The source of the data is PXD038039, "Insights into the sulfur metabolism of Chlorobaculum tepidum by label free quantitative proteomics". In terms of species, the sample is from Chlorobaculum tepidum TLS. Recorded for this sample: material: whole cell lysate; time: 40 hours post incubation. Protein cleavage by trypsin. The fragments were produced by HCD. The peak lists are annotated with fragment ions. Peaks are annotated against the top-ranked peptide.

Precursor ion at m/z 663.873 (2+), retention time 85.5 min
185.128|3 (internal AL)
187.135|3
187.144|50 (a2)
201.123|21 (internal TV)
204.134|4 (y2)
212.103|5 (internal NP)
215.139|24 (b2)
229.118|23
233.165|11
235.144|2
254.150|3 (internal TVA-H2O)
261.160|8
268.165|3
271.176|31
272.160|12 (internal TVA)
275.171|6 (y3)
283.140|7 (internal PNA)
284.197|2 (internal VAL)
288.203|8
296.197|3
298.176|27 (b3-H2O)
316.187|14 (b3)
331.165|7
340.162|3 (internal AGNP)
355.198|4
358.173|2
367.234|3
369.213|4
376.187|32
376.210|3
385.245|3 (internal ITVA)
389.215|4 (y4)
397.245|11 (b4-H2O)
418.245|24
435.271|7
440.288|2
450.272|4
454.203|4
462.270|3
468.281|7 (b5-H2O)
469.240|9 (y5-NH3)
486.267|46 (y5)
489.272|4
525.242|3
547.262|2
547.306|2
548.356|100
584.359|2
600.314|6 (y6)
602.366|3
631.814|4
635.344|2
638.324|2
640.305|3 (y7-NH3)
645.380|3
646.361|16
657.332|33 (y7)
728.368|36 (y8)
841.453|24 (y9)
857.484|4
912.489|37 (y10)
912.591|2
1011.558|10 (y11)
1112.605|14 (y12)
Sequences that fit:
1) TITVALAGNPNAGK 99%
Monoisotopic mass: 1325.7303 Da; Share of listed intensity explained: 55%; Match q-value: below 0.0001; Protein match: Ferrous iron transport protein B (feoB-2, Q8KGB2); Location: 6-19; Precursor neutral mass: 1325.731 Da; Order not fixed by the main ion series: T1-I2, G13-K14